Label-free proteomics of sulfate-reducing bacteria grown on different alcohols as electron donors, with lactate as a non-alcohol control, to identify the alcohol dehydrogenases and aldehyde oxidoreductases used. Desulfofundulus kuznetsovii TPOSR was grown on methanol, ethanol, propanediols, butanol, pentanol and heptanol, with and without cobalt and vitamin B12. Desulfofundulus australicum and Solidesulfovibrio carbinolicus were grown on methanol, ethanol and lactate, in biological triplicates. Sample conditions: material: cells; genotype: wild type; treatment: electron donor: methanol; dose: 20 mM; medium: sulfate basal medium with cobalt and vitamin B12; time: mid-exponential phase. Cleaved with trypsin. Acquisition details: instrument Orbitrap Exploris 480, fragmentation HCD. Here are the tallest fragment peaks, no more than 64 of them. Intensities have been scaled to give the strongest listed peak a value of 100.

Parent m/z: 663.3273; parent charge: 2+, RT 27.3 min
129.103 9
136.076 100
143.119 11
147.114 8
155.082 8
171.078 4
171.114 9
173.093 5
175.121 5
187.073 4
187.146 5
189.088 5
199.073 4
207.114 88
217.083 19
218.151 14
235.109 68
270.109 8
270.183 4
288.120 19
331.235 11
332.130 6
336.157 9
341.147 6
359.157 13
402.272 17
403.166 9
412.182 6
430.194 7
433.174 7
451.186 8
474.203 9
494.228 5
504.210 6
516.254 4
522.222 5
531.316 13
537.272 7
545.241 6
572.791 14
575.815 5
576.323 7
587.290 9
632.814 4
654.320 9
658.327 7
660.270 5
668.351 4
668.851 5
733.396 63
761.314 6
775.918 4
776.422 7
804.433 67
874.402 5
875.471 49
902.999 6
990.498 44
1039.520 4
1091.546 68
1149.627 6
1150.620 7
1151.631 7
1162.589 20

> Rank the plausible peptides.
YATDAAAMEALAK
Posterior probability: 99%
Other possibilities: none close

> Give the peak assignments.
129.103 y1-H2O | 136.076 Y immonium | 147.114 y1 | 155.082 internal AT-H2O | 173.093 internal AT | 187.073 internal DA | 189.088 internal TD-CO | 199.073 internal TD-H2O | 207.114 a2 | 217.083 internal TD | 218.151 y2 | 235.109 b2 | 270.109 internal ATD-H2O | 288.120 internal ATD | 331.235 y3 | 332.130 internal AME | 336.157 b3 | 359.157 internal ATDA | 402.272 y4 | 403.166 internal AAME | 433.174 b4-H2O | 451.186 b4 | 494.228 a5 | 504.210 b5-H2O | 522.222 b5 | 531.316 y5 | 537.272 y11-H2O^2+ | 572.791 y12-H2O^2+ | 654.320 p-H2O^2+ | 733.396 y7 | 804.433 y8 | 875.471 y9 | 990.498 y10 | 1091.546 y11 | 1162.589 y12

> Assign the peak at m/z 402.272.
You are looking at y4 at m/z 402.272, which corresponds to the last 4 residues (ALAK), charge 1+.